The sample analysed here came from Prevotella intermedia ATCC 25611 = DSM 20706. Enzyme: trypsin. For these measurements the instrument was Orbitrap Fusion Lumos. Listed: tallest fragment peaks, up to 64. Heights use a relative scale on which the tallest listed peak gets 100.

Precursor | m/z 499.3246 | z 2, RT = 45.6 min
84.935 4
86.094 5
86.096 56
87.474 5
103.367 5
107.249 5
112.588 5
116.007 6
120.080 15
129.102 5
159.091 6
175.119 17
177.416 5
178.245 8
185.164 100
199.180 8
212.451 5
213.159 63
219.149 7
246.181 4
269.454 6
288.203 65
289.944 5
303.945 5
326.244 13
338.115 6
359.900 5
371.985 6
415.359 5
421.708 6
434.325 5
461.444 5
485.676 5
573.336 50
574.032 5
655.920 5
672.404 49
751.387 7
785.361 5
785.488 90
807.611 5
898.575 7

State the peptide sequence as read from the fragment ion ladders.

The precursor has m/z 499.3246 and charge 2+, which gives a neutral mass of 996.635 Da.

y-ion ladder, read starting at the C-terminus, from H2O plus a proton (19.018):
y1 175.119: +156.101 = R
y2 288.203: +113.084 = L/I
y 573.336: +285.133 = a gap consistent with E + R, or V + W
y 672.404: +99.068 = V
y 785.488: +113.084 = L/I
y 898.575: +113.087 = L/I
Last y -> MH+ (whole peptide): 99.07 = V

The b ions, taken from the N-terminus, build up from a proton (1.007):
b2 213.159: +212.152 = a gap consistent with L/I + V
b3 326.244: +113.085 = L/I

Together the steps give VLLV<285.133>LR, with each open stretch written as its mass. Mass does not tell L from I, so L stands for either.

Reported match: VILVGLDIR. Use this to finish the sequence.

285.133 = GLD (calculated 285.132)
Its calculated mass is 996.633 Da, and the precursor gives 996.635.

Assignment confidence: very strong, 99%
What each peak is: 185.164 is a2; 785.488 is y7; 288.203 is y2; 213.159 is b2; 86.096 is L/I immonium; 573.336 is y5; 672.404 is y6; 175.119 is y1; 326.244 is b3; 898.575 is y8